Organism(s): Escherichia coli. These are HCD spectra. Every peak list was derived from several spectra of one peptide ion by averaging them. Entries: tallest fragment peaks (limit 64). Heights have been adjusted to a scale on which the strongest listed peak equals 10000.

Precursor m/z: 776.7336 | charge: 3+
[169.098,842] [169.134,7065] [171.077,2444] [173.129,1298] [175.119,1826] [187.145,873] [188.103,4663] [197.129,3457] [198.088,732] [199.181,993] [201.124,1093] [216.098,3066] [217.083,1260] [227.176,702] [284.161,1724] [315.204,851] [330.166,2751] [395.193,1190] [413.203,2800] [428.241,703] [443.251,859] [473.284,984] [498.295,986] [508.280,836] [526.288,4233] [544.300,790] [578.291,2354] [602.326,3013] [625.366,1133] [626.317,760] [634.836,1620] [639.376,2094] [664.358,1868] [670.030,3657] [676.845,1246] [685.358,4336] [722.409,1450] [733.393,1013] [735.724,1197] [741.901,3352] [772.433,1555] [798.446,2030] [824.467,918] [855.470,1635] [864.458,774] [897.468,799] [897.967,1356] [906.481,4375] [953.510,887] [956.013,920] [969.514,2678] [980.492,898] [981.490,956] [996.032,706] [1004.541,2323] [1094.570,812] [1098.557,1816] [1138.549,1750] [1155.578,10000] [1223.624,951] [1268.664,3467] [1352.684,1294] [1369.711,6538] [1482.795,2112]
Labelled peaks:
175.12,y1
473.28,y4
602.33,y5
772.43,y7
216.10,b2
906.48,y16-H2O(2+)
198.09,b2-H2O
395.19,b4-NH3
188.10,a2
Proposed peptide: NTPVSELITLGENM(cam)GLENLAR - 0.85
Theoretical neutral mass: 2327.1791 Da
Bonds covered: 5 of 20
Source protein: Transcription termination factor Rho (rho, P0AG30)
Protein positions: 8-28
Order not shown by the fragments: N1-T2, P3-M14, G15-L16, N18-A20